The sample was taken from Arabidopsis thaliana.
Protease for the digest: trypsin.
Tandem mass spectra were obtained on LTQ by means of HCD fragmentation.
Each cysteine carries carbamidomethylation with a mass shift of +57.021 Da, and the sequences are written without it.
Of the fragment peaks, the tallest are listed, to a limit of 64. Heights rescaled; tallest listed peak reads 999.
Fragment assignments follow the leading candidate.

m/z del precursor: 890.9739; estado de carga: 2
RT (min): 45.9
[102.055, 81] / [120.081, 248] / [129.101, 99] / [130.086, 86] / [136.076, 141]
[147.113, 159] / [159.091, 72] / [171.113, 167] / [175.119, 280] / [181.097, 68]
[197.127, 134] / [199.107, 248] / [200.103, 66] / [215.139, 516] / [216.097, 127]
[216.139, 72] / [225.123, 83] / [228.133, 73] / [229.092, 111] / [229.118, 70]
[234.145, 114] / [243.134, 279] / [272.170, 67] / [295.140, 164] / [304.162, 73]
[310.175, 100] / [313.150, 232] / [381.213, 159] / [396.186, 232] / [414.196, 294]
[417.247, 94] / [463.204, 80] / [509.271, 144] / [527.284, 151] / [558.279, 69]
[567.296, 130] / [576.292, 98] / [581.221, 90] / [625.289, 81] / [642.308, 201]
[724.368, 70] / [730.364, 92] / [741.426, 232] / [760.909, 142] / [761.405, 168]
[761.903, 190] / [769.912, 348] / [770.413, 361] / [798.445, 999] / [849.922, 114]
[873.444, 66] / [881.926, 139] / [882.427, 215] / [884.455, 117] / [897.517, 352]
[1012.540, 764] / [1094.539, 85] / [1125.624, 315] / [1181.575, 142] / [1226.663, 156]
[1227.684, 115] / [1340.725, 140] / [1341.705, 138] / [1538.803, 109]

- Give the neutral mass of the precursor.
  1779.933 Da, obtained as 2 × (m/z − 1.00728).

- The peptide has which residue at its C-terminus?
  Arginine, R.

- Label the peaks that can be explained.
  * 102.055 = imm E
* 171.113 = internal PT-CO
* 175.119 = y1
* 181.097 = internal PT-H2O
* 199.107 = internal PT
* 215.139 = a2
* 216.097 = internal TN
* 225.123 = b2-H2O
* 228.133 = internal NL
* 229.118 = internal ID
* 243.134 = b2
* 295.140 = internal PTN-H2O
* 304.162 = y2
* 313.150 = internal PTN
* 414.196 = internal PTNT
* 417.247 = y3
* 527.284 = internal PTNTI
* 642.308 = internal PTNTID
* 741.426 = y6
* 760.909 = y14-H2O++
* 761.405 = y14-NH3++
* 761.903 = y14-NH3++ isotope
* 769.912 = y14++
* 770.413 = y14++ isotope
* 798.445 = y7
* 897.517 = y8
* 1012.540 = y9
* 1125.624 = y10
* 1226.663 = y11
* 1340.725 = y12
* 1538.803 = y14

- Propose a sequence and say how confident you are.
  LEPTNTIDVGPNLLER [0.99]

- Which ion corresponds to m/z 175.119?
  The m/z 175.119 peak is y1, meaning the last residue (R), charge 1+.

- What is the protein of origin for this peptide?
  UDP-glycosyltransferase 79B3 (UGT79B3, Q9T081), residues 177 to 192; it is shared, with other genes numbering 2.